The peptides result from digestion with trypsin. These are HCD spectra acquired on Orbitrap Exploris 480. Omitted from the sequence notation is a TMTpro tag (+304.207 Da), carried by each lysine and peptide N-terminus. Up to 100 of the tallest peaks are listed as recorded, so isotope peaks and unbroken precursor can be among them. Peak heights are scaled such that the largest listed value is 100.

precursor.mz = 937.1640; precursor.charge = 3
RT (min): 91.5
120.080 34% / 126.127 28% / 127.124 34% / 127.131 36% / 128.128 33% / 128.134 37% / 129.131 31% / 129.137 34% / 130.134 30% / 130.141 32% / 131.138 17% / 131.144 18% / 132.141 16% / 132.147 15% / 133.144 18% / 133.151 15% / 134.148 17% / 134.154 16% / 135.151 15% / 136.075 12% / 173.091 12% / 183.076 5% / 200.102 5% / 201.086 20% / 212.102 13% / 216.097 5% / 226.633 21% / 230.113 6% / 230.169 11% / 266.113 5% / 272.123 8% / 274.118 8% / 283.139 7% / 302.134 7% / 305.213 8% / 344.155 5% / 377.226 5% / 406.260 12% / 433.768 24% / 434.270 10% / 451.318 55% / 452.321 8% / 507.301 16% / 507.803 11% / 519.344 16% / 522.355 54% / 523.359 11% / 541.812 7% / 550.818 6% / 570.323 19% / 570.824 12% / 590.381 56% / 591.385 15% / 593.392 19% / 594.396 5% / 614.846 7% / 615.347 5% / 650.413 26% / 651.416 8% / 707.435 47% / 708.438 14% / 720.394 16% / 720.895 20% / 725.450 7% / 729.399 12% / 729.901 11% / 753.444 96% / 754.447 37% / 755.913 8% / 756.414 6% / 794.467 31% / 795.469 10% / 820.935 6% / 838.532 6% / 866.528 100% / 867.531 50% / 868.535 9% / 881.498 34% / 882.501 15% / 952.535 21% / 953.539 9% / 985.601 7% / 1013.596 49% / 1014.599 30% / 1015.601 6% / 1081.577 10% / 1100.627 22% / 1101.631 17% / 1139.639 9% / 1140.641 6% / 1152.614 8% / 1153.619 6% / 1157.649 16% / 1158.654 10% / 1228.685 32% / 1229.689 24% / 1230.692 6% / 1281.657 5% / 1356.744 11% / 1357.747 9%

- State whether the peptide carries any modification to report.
  No modifications to list.

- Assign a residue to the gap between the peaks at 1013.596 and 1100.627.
  A gap of 87.031 fits serine (S), residue mass 87.032.

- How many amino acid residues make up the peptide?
  23 amino acid residues.

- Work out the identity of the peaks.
  451.318 -> y1 +K | 522.355 -> y2 +A | 593.392 -> y3 +A | 650.413 -> y4 +G | 707.435 -> y5 +G | 794.467 -> y6 +S | 881.498 -> y7 +S | 952.535 -> y8 +A | 1081.577 -> y9 +E | 1152.614 -> y10 +A | 1281.657 -> y11 +E | 406.260 -> b1 +T | 519.344 -> b2 +L | 590.381 -> b3 +A | 753.444 -> b4 +Y | 866.528 -> b5 +L | 1013.596 -> b6 +F | 1100.627 -> b7 +S | 1157.649 -> b8 +G | 1228.685 -> b9 +A | 1356.744 -> b10 +Q | 1139.639 -> b8-H2O | 725.450 -> a4 | 838.532 -> a5 | 985.601 -> a6 | 173.091 -> internal TA | 183.076 -> internal AE-H2O | 200.102 -> internal AQ | 201.086 -> internal AE | 212.102 -> internal QT-H2O | 216.097 -> internal SGA | 230.113 -> internal QT | 272.123 -> internal AEA | 302.134 -> internal TAE | 344.155 -> internal SGAQ | 120.080 -> imm(F) | 136.075 -> imm(Y) | 305.213 -> whole tag | 126.127 -> tag reporter | 127.124 -> tag reporter | 127.131 -> tag reporter | 128.128 -> tag reporter | 128.134 -> tag reporter | 129.131 -> tag reporter | 129.137 -> tag reporter | 130.134 -> tag reporter | 130.141 -> tag reporter | 131.138 -> tag reporter | 131.144 -> tag reporter | 132.141 -> tag reporter | 132.147 -> tag reporter | 133.144 -> tag reporter | 133.151 -> tag reporter | 134.148 -> tag reporter | 134.154 -> tag reporter | 135.151 -> tag reporter | 452.321 -> y1 isotope | 523.359 -> y2 isotope | 591.385 -> b3 isotope | 594.396 -> y3 isotope | 651.416 -> y4 isotope | 708.438 -> y5 isotope | 754.447 -> b4 isotope | 795.469 -> y6 isotope | 867.531 -> b5 isotope | 868.535 -> b5 2nd isotope | 882.501 -> y7 isotope | 953.539 -> y8 isotope | 1014.599 -> b6 isotope | 1015.601 -> b6 2nd isotope | 1101.631 -> b7 isotope | 1140.641 -> b8-H2O isotope | 1153.619 -> y10 isotope | 1158.654 -> b8 isotope | 1229.689 -> b9 isotope | 1230.692 -> b9 2nd isotope | 1357.747 -> b10 isotope

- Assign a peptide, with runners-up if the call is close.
  TLAYLFSGAQTAEAEASSGGAAK
How sure: near certain, 99%